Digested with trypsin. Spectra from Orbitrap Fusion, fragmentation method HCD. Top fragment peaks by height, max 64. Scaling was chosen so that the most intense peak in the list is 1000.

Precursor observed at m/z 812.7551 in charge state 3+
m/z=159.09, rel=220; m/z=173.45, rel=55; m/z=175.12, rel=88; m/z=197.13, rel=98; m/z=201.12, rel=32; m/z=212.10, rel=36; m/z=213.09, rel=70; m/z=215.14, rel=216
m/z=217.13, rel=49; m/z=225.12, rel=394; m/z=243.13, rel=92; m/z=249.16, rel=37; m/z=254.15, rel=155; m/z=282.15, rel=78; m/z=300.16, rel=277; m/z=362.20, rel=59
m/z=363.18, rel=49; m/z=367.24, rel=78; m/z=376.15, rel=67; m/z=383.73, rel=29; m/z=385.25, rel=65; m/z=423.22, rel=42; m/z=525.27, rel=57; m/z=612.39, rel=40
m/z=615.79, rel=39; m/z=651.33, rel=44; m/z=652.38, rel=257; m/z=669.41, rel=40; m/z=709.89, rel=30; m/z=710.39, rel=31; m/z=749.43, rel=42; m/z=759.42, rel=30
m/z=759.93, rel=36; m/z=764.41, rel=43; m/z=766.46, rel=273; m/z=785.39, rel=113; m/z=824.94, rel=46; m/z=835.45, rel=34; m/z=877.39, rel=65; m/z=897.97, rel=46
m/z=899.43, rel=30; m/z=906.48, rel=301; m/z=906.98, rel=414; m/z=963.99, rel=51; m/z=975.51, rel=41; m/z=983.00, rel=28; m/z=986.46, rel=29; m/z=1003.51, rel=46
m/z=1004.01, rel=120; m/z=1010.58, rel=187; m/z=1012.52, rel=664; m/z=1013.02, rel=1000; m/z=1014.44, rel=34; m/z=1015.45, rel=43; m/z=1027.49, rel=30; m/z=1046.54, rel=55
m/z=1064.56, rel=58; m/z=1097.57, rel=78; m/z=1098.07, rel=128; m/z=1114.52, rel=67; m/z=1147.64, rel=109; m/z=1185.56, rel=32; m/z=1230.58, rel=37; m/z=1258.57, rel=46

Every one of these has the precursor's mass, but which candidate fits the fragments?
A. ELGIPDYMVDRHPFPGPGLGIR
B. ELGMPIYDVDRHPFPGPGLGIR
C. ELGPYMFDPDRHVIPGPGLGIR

A, ELGIPDYMVDRHPFPGPGLGIR. Matched b and y ions stand at 17 for A, 13 for B and 8 for C.

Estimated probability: 99%
Interpreted peaks:
  175.12 y1
  212.10 internal-GPG
  213.09 internal-PD
  215.14 a2
  225.12 b2-H2O
  243.13 b2
  282.15 b3-H2O
  300.16 b3
  376.15 internal-PDY
  383.73 y8++
  612.39 y6
  652.38 y12++
  669.41 y7
  709.89 y13++
  710.39 y13++ isotope
  749.43 y8-NH3
  759.42 y14++
  759.93 y14++ isotope
  766.46 y8
  824.94 y15++
  897.97 y16-NH3++
  906.48 y16++
  906.98 y16++ isotope
  963.99 y17++
  1003.51 y18-H2O++
  1004.01 y18-NH3++
  1010.58 y10
  1012.52 y18++
  1013.02 y18++ isotope
  1097.57 y20++
  1098.07 y20++ isotope
  1147.64 y11
Probable co-eluting peptide: WVHLDIAGTAWASGANPYYSQK/3 at m/z 812.40, with y3 362.20, b3 423.22, y4 525.27, b5 651.33, b6 764.41, y6 785.39, b7 835.45, y7 899.43, y9 1027.49, b10 1064.56, y10 1114.52, y11 1185.56